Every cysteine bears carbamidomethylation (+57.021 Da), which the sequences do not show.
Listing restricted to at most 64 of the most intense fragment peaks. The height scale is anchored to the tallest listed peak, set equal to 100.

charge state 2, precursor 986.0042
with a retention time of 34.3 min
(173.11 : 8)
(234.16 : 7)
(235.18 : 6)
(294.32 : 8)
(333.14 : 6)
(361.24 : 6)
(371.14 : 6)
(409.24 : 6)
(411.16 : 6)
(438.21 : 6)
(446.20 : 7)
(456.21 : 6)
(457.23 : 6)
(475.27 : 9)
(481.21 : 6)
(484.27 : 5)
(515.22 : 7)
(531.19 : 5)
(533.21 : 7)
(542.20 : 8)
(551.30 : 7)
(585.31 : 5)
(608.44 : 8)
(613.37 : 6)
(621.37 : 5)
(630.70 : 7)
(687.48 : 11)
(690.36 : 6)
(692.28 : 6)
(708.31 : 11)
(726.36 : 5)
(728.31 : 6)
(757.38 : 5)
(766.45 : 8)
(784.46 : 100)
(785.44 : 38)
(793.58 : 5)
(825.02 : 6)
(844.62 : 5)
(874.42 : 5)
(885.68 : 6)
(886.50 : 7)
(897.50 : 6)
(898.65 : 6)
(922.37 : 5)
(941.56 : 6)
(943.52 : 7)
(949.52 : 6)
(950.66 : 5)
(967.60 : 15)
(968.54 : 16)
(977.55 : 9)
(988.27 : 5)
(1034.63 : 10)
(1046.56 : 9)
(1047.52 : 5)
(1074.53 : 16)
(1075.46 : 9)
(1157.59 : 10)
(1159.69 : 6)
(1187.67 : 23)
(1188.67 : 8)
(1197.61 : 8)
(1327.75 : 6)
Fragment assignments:
173.11	a(2)
234.16	y(2)
475.27	y(4)
515.22	b(5)-H2O
533.21	b(5)
687.48	y(6)
757.38	b(7)-NH3
766.45	y(7)-H2O
784.46	y(7)
785.44	y(7) iso1
897.50	y(8)
1034.63	y(9)
1046.56	a(9)
1074.53	b(9)
1075.46	b(9) iso1
1159.69	a(10)
1187.67	b(10)
1188.67	b(10) iso1
1197.61	y(10)
Assignment: SISNMLQYHIPPDQISK
How sure: 0.99
Formula: C87H139N23O27S; Precursor error: +0.4 ppm; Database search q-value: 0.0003; Measured neutral mass: 1969.994 Da; Stretches of unproven order: S1-M5, L6-Q7, P12-D13, Q14-I15, S16-K17

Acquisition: Sample details: organism: enrichment culture (Acetobacterium wieringae and Comamonas sp.); material: cells; medium: H2/bicarbonate minimal medium; treatment: isoprene; time: 10 days. The protease here was trypsin. The measurements used Orbitrap Fusion Lumos as the mass spectrometer and HCD for fragmentation. MS2 resolution: low (0.5 m/z tolerance).